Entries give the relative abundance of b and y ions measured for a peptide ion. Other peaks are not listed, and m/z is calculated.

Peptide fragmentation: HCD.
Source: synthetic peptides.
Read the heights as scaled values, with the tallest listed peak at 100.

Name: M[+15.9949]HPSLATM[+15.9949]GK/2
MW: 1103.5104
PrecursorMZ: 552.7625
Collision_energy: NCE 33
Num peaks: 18
147.113 4 y1
204.134 9 y2
285.102 72 b2
351.170 8 y3
382.154 1 b3
410.715 6 y8++
452.217 11 y4
469.186 1 b4
479.245 7 y9++
523.254 9 y5
582.270 2 b5
636.339 6 y6
653.308 3 b6
723.371 8 y7
754.355 2 b7
820.423 100 y8
901.391 1 b8
957.482 1 y9

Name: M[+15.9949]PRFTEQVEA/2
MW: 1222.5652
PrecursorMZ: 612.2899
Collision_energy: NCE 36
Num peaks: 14
219.098 6 y2
245.095 1 b2
318.166 2 y3
325.160 4 b5++
389.681 15 b6++
401.197 2 b3
453.711 16 b7++
503.245 2 b8++
548.265 4 b4
649.313 17 b5
778.355 78 b6
906.414 100 b7
1005.482 17 b8
1076.537 1 y9

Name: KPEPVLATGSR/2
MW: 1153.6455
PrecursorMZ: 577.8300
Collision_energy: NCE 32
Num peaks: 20
175.119 3 y1
226.155 19 b2
319.172 3 y3
355.198 20 b3
400.735 22 y8++
420.220 6 y4
465.256 1 y9++
491.257 12 y5
513.783 15 y10++
551.319 1 b5
604.341 15 y6
664.403 2 b6
703.410 6 y7
735.440 1 b7
800.462 100 y8
836.488 1 b8
893.509 1 b9
929.505 34 y9
980.541 1 b10
1026.558 55 y10

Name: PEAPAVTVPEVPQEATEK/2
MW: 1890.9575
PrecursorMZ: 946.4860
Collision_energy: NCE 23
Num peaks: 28
147.113 2 y1
227.103 5 b2
276.155 1 y2
298.140 23 b3
377.203 3 y3
395.193 1 b4
448.240 3 y4
466.230 10 b5
565.298 41 b6
577.283 1 y5
666.346 14 b7
749.393 1 y14++
765.414 55 b8
797.920 27 y15++
802.394 23 y7
833.438 11 y16++
862.467 1 b9
901.463 2 y8
991.509 2 b10
1030.505 2 y9
1090.578 8 b11
1127.558 100 y10
1226.626 12 y11
1327.674 25 y12
1426.742 3 y13
1497.780 1 y14
1515.769 1 b15
1594.832 5 y15

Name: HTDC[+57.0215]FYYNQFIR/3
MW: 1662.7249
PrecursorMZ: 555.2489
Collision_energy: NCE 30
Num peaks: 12
175.119 34 y1
239.114 8 b2
288.203 8 y2
354.141 5 b3
435.271 34 y3
514.171 67 b4
563.330 37 y4
661.240 100 b5
677.373 88 y5
824.303 67 b6
840.436 93 y6
1003.500 21 y7

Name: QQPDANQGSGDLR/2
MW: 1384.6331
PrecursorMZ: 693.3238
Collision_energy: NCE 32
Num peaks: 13
175.119 7 y1
257.124 18 b2
288.203 52 y2
460.251 3 y4
469.204 1 b4
547.283 5 y5
565.265 36 y11++
604.305 19 y6
732.363 11 y7
846.406 14 y8
917.444 24 y9
1032.470 9 y10
1129.523 100 y11